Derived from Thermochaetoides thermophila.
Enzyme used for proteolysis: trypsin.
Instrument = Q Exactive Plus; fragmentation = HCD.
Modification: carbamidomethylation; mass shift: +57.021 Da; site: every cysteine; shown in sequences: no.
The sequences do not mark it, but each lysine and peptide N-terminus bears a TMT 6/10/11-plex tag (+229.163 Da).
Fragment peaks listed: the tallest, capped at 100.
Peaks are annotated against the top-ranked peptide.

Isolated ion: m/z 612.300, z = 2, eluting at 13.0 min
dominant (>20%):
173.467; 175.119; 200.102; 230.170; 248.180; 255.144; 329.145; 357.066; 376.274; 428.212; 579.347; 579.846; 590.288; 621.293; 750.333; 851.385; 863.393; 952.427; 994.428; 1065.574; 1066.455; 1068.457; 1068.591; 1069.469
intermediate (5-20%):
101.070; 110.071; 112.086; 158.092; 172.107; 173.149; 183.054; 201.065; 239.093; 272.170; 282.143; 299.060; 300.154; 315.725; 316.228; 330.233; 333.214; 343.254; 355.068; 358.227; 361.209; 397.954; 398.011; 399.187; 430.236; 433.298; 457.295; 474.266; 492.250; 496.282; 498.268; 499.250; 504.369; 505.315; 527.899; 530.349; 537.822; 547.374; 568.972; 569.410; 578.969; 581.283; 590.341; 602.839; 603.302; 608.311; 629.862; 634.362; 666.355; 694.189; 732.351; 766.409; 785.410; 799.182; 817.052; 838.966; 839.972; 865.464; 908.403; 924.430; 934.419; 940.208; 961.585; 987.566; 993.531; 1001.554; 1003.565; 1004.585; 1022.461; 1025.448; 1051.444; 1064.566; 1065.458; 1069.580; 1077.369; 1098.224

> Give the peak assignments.
175.119 (y1 +R); 272.170 (y2 +P); 474.266 (y4 +TT); 603.302 (y5 +E); 732.351 (y6 +E); 863.393 (y7 +M); 361.209 (b1 +M); 492.250 (b2 +M); 621.293 (b3 +E); 750.333 (b4 +E); 851.385 (b5 +T); 952.427 (b6 +T); 158.092 (y1-NH3); 255.144 (y2-NH3); 934.419 (b6-H2O); 333.214 (a1); 924.430 (a6); 112.086 (immonium R-NH3); 230.170 (intact tag)

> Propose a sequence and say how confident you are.
* MMEETTPR (high)

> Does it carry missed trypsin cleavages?
No.

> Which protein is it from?
Putative transporter protein (CTHT_0019260, G0S312, Chaetomium thermophilum), residues 641 to 648.

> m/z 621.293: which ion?
m/z 621.293 corresponds to b3, i.e. the first 3 residues (MME), charge 1+.